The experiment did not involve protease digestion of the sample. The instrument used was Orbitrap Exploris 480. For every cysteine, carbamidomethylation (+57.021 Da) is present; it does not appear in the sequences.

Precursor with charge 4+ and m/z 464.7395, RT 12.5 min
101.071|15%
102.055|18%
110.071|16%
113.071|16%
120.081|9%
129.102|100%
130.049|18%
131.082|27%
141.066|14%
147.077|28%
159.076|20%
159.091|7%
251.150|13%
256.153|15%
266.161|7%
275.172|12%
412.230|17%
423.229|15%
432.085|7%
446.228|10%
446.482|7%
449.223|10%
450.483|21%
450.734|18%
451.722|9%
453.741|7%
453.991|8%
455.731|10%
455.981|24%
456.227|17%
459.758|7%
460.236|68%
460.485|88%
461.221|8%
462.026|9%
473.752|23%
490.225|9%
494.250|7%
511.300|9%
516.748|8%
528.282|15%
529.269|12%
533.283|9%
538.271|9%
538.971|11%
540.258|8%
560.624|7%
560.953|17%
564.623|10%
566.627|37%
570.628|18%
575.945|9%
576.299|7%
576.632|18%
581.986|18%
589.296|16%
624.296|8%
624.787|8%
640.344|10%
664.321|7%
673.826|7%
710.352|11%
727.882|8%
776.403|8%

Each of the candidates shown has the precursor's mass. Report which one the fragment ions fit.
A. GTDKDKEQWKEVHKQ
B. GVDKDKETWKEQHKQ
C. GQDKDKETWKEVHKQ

A, which is GTDKDKEQWKEVHKQ.

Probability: 99%
Marked peaks: precursor-NH3(4+) (460.485), precursor-H2O(4+) (460.236), y13(3+) (566.627), y1 (147.077), a2 (131.082), y14(4+) (450.483), b2 (159.076), b14(3+) (570.628), imm E (102.055), y1-NH3 (130.049), y14(4+) iso1 (450.734), y3 (412.230), imm H (110.071), imm Q (101.071), y4(2+) (256.153), y12(3+) (528.282), b2-H2O (141.066), y2 (275.172), y5 (640.344), b11(3+) (449.223), y8-NH3(2+) (533.283), b8(2+) (451.722), y4 (511.300), y11(2+) (727.882), int(HK) (266.161), imm W (159.091), b11-H2O(2+) (664.321)